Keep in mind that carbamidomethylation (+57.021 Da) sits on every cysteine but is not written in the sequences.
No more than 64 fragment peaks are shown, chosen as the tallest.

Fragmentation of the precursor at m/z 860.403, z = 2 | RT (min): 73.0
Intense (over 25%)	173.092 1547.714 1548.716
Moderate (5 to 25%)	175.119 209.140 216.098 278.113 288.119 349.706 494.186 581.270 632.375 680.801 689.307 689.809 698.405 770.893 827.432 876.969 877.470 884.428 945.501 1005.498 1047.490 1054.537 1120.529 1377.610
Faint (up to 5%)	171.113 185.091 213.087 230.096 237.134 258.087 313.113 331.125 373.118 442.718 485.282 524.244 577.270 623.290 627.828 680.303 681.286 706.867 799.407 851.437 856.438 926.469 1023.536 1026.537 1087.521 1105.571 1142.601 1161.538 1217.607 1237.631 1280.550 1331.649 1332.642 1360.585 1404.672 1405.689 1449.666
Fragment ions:
m/z 173.092: y2 +PG
m/z 288.119: y3 +D
m/z 171.113: b2 +VA
m/z 1054.537: b9
m/z 1217.607: b10 +Y
m/z 1331.649: b11 +N
m/z 1547.714: b13 +TD
m/z 1026.537: a9
m/z 313.113: NTD-18 internal
m/z 331.125: NTD internal
m/z 373.118: PCD internal
m/z 494.186: YNTD internal
m/z 1332.642: b11 iso1
m/z 1548.716: b13 iso1
Leading candidate: VAPCDERLIYNTDPG (90%)
PTMs: only the fixed ones; Chemical formula: C73H114N20O26S; Explained intensity: 42%; Cleavages seen: 6 of 14; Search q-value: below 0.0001; Source protein: Pyruvate kinase (pyk, Q5LMG3); Protein positions: 467-481; Observed mass: 1718.791 Da; Order not shown by the fragments: V1-A2, P3-I9, P14-G15

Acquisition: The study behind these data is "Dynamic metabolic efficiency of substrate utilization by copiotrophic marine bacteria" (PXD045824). Species in the dataset: Alteromonas macleodii and Ruegeria pomeroyi DSS-3. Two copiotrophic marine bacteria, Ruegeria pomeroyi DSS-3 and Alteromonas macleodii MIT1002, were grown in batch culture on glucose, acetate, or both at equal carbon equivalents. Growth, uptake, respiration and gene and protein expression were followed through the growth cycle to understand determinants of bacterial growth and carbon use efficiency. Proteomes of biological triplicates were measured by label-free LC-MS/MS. Sample details: strain: DSS-3; material: cells; medium: glucose + acetate. Protease for the digest: trypsin. Mass spectrometer used: Orbitrap Fusion.